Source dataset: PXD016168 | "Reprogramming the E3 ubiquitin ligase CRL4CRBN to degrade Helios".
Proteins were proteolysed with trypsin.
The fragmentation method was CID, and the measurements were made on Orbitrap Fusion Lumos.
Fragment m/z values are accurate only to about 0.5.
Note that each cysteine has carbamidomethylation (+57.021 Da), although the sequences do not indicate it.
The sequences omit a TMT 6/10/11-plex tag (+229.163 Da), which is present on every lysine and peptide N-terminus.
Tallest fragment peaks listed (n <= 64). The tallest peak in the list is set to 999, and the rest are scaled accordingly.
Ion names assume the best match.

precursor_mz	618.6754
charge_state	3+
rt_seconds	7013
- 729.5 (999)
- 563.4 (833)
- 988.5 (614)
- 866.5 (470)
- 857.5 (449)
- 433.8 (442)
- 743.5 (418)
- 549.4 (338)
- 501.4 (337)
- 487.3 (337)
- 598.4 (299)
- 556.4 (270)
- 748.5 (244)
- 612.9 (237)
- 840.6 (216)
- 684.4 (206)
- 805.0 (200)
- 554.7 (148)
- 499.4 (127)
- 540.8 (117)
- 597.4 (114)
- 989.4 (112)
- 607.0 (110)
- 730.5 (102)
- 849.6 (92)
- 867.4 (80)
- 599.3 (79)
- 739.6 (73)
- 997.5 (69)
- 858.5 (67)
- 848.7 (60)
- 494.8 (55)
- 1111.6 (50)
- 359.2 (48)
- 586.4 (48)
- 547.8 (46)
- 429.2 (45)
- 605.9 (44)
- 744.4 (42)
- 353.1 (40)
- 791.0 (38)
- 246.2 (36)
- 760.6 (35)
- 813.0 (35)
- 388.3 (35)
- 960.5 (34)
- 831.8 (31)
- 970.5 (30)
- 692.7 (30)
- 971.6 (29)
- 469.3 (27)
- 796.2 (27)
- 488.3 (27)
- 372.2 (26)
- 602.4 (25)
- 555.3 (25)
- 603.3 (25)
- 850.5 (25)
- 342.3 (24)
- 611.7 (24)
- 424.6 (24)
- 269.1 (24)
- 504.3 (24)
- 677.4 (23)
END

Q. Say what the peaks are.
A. {"246.2": "y(2) +AR", "359.2": "y(3) +L", "487.3": "y(4) +Q", "729.5": "y(6) +IE", "866.5": "y(7) +H", "433.8": "y(7)²⁺", "997.5": "y(8) +M", "499.4": "y(8)²⁺", "1111.6": "y(9) +N", "556.4": "y(9)²⁺", "677.4": "y(11)²⁺ +LE", "388.3": "b(2) +SA", "501.4": "b(3) +L", "743.5": "b(5) +LE", "857.5": "b(6) +N", "988.5": "b(7) +M", "494.8": "b(7)²⁺", "563.4": "b(8)²⁺ +H", "684.4": "b(10)²⁺ +IE", "748.5": "b(11)²⁺ +Q", "805.0": "b(12)²⁺ +L", "342.3": "y(3)-NH3", "469.3": "y(4)-H2O", "598.4": "y(5)-H2O", "597.4": "b(4)-NH3", "970.5": "b(7)-H2O", "586.4": "a(4)", "840.6": "b(13)²⁺ or b(6)-NH3", "612.9": "parent-H2O³⁺", "488.3": "y(4)+i", "730.5": "y(6)+i", "744.4": "b(5)+i", "858.5": "b(6)+i", "867.4": "y(7)+i", "989.4": "b(7)+i"}

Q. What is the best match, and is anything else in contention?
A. SALLENMHIEQLAR
Confidence in the match: near certain, 99%

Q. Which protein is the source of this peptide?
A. Nuclear receptor coactivator 7 (NCOA7, Q8NI08), residues 780 to 793.

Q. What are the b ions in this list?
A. b2, b3, b5, b6, b7, b8, b10, b11 and b12.

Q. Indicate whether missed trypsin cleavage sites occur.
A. No missed cleavages.

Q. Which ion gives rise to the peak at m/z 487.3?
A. Assignment for m/z 487.3: y(4), i.e. the last 4 residues (QLAR), charge 1+.